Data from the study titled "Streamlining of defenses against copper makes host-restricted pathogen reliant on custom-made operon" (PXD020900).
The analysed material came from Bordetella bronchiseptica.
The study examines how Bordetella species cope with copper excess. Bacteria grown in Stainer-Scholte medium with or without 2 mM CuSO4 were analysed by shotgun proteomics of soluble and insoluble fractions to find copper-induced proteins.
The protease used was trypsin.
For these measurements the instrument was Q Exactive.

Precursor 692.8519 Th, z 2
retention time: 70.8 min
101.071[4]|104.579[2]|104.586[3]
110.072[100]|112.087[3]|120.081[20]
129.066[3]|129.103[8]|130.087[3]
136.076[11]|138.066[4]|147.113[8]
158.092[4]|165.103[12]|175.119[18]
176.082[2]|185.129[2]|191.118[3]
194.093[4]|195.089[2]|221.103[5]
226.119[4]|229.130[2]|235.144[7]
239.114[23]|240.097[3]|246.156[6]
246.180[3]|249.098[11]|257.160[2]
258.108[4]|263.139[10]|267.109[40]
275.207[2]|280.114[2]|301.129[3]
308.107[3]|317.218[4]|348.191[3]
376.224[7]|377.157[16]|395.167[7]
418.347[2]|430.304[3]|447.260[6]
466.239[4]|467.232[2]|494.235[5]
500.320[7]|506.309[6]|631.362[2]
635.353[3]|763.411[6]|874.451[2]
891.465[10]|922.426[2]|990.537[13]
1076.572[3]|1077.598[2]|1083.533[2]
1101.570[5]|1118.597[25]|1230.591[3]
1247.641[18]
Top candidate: HEQVQQEFIAR, confident
Formula: C60H93N19O19
Monoisotopic mass: 1383.6895 Da
Precursor error: -0.2 ppm
Protein match: Translation initiation factor IF-2 (infB, Q7WHG2)
Location: 406-416
Neutral mass: 1383.689 Da
Fragment annotation: 110.072 -> imm. H; 267.109 -> b2; 1118.597 -> y9; 239.114 -> a2; 120.081 -> imm. F; 1247.641 -> y10; 175.119 -> y1; 377.157 -> b3-H2O; 990.537 -> y8; 249.098 -> b2-H2O; 891.465 -> y7; 395.167 -> b3; 506.309 -> y4; 763.411 -> y6; 246.156 -> y2; 1101.570 -> y9-NH3; 494.235 -> b4; 158.092 -> y1-NH3; 258.108 -> int EQ; 101.071 -> imm. Q; 466.239 -> a4; 635.353 -> y5; 240.097 -> int EQ-H2O; 112.087 -> imm. R-NH3; 874.451 -> y7-NH3; 185.129 -> int IA; 229.130 -> y2-NH3